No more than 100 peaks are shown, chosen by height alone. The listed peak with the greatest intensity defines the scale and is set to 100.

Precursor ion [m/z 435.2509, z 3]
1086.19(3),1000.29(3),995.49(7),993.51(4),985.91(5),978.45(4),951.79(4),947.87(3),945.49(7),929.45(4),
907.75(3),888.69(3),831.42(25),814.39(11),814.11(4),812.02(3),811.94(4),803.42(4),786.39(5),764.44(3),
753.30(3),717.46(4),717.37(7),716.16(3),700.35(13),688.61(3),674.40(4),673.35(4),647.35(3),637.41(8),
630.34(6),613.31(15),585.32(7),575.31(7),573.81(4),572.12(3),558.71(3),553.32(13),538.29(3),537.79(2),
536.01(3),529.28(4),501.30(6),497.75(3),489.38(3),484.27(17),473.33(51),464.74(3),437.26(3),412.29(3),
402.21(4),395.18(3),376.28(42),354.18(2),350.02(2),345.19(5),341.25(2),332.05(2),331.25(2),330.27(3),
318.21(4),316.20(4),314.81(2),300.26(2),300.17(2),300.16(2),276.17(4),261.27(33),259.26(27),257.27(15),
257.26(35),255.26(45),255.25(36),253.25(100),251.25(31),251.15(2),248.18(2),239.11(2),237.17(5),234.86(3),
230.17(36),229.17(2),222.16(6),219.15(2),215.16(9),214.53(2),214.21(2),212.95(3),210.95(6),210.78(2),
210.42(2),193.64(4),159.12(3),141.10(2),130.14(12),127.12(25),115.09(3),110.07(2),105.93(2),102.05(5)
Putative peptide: (tmt)-RDESNPK(tmt) (prob. 98%)
Mass error: +0.9 ppm
Intensity explained: 34%
Cleavages seen: 6 of 6
Marked peaks: y_1 = 376.28, y_2 = 473.33, y_2^2 = 237.17, y_4 = 674.40, b_1^2 = 193.64, b_2 = 501.30, b_2^2 = 251.15, b_3 = 630.34, b_4 = 717.37, b_5 = 831.42, b_6^2 = 464.74, b_2-NH3 = 484.27, b_3-NH3 = 613.31, b_4-NH3 = 700.35, b_5-NH3 = 814.39, a_5 = 803.42, immonium E = 102.05, tag ion = 230.17, reporter = 127.12, reporter = 130.14

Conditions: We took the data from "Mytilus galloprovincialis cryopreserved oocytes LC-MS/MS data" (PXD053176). Sample species: Mytilus galloprovincialis. The sample: material: oocytes; multiplexed conditions: seawater control, DMSO 1.5 M, ethylene glycol 1.5 M, each cryoprotectant with flash freezing or monitored slow freezing; fraction: 2. Protein cleavage by trypsin. Measured on LTQ Orbitrap Elite.